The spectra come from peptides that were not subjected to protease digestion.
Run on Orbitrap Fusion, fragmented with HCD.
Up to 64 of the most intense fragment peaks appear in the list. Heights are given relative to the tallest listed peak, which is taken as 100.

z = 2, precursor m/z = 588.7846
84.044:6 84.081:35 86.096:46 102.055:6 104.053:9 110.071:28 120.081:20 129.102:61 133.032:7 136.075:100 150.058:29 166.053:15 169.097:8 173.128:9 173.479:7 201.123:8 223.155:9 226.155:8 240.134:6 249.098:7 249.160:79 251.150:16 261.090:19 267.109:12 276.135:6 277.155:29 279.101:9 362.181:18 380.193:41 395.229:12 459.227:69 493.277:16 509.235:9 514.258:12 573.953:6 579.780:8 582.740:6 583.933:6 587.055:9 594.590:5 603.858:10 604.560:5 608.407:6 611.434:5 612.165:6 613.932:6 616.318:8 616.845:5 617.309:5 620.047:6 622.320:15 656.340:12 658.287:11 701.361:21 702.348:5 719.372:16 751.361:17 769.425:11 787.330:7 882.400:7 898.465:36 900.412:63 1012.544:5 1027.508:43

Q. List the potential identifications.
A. {"YILEHLEEM": 0.99}

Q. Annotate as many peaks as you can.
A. 136.075 is imm Y | 249.160 is a2 | 900.412 is y7 | 86.096 is imm L/I | 1027.508 is b8 | 380.193 is internal-LEH | 898.465 is b7 | 150.058 is y1 | 277.155 is b2 | 110.071 is imm H | 261.090 is y2-H2O | 362.181 is internal-LEH-H2O | 493.277 is internal-ILEH | 251.150 is internal-HL | 656.340 is b5 | 514.258 is b8^2+ | 267.109 is internal-EH | 658.287 is y5 | 769.425 is b6 | 223.155 is internal-HL-CO | 279.101 is y2 | 104.053 is imm M | 509.235 is internal-EHLE | 579.780 is parent-H2O^2+ | 787.330 is y6 | 249.098 is internal-EH-H2O | 882.400 is y7-H2O | 84.044 is imm E-H2O | 102.055 is imm E
Likely also present: SLFQGSVPPVM[Oxidation] (2+, m/z 589.30): 166.053 is y1 | 201.123 is b2 | 459.227 is y4 | 702.348 is y7 | 719.372 is b7 | 1012.544 is b10